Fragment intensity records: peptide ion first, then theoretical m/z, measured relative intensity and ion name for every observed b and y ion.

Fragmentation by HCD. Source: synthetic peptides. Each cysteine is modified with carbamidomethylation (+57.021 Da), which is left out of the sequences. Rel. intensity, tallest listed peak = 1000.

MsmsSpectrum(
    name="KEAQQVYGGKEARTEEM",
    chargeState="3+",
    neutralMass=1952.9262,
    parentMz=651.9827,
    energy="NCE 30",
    masses=np.array([150.058, 258.145, 293.153, 329.182, 525.748, 554.259, 585.299, 609.809, 635.790, 645.328, 684.367, 736.329, 749.354, 813.383, 838.424, 848.902, 865.372, 902.945, 913.423, 961.474, 1050.488, 1107.510, 1270.573]),
    heights=np.array([244, 127, 141, 84, 146, 264, 360, 173, 426, 158, 308, 374, 235, 193, 220, 956, 622, 298, 1000, 110, 109, 441, 327]),
    ann=["y1", "b2", "b5++", "b3", "y9++", "y10++", "b5", "b11++", "y11++", "b12++", "b6", "y6", "y13++", "y14++", "b15++", "y15++", "y7", "b16++", "y16++", "b9", "y9", "y10", "y11"]
)

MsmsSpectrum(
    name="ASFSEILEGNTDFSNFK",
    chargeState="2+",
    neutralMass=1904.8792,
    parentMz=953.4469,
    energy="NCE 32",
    masses=np.array([147.113, 159.076, 294.181, 306.145, 393.177, 408.224, 495.256, 515.235, 522.219, 635.304, 636.299, 642.325, 748.388, 757.352, 757.362, 858.399, 877.430, 972.442, 1029.464, 1158.506, 1271.590, 1384.674, 1513.717, 1600.749]),
    heights=np.array([101, 67, 178, 72, 139, 208, 471, 7, 415, 264, 104, 430, 75, 176, 176, 178, 41, 152, 1000, 739, 763, 232, 49, 37]),
    ann=["y1", "b2", "y2", "b3", "b4", "y3", "y4", "y9++", "b5", "b6", "y11++", "y5", "b7", "y6", "y13++", "y7", "b8", "y8", "y9", "y10", "y11", "y12", "y13", "y14"]
)

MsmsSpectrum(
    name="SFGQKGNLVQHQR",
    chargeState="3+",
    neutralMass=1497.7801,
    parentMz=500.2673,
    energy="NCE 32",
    masses=np.array([175.119, 220.622, 235.108, 284.651, 292.129, 303.178, 334.185, 360.177, 390.727, 416.719, 420.188, 440.236, 447.749, 466.253, 476.260, 540.307, 548.283, 568.295, 598.812, 604.336, 605.304, 632.847, 667.363, 706.381, 719.347, 780.448, 832.431, 894.490, 931.500, 951.512, 1059.558, 1079.607]),
    heights=np.array([132, 86, 200, 24, 28, 172, 47, 26, 25, 31, 25, 452, 12, 6, 103, 343, 18, 1000, 14, 32, 18, 687, 274, 60, 255, 72, 269, 55, 39, 231, 12, 54]),
    ann=["y1", "y3++", "b2", "y4++", "b3", "y2", "y5++", "b7++", "y6++", "b8++", "b4", "y3", "y7++", "b9++", "y8++", "y9++", "b5", "y4", "b11++", "y10++", "b6", "y11++", "y5", "y12++", "b7", "y6", "b8", "y7", "b9", "y8", "b10", "y9"]
)

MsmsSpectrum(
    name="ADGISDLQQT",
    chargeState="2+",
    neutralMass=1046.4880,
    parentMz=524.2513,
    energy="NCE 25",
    masses=np.array([187.071, 244.093, 248.124, 357.177, 444.209, 691.326, 861.431]),
    heights=np.array([704, 1000, 458, 910, 500, 289, 252]),
    ann=["b2", "b3", "y2", "b4", "b5", "y6", "y8"]
)

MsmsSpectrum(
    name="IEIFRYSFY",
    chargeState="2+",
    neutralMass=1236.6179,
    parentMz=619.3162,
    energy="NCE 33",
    masses=np.array([182.081, 243.134, 329.150, 356.218, 455.245, 579.245, 659.388, 735.346, 822.451, 882.414, 909.483, 995.499, 1056.551, 1124.541]),
    heights=np.array([204, 489, 76, 24, 7, 10, 59, 98, 25, 445, 176, 1000, 152, 423]),
    ann=["y1", "b2", "y2", "b3", "b7++", "y4", "b5", "y5", "b6", "y6", "b7", "y7", "b8", "y8"]
)

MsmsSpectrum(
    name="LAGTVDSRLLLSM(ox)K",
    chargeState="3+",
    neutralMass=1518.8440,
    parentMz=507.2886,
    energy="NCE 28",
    masses=np.array([147.113, 185.128, 242.150, 294.148, 343.198, 381.180, 400.717, 457.259, 482.286, 494.264, 539.800, 589.334, 607.348, 639.858, 668.369, 703.887, 720.432, 800.426, 876.534, 913.510, 963.566, 1026.594, 1078.593, 1177.661]),
    heights=np.array([17, 177, 18, 14, 9, 36, 2, 2, 124, 23, 41, 81, 6, 57, 1000, 565, 3, 2, 1, 7, 7, 11, 8, 3]),
    ann=["y1", "b2", "b3", "y2", "b4", "y3", "b8++", "b9++", "y8++", "y4", "y9++", "y10++", "y5", "y11++", "y12++", "y13++", "y6", "b8", "y7", "b9", "y8", "b10", "y9", "y10"]
)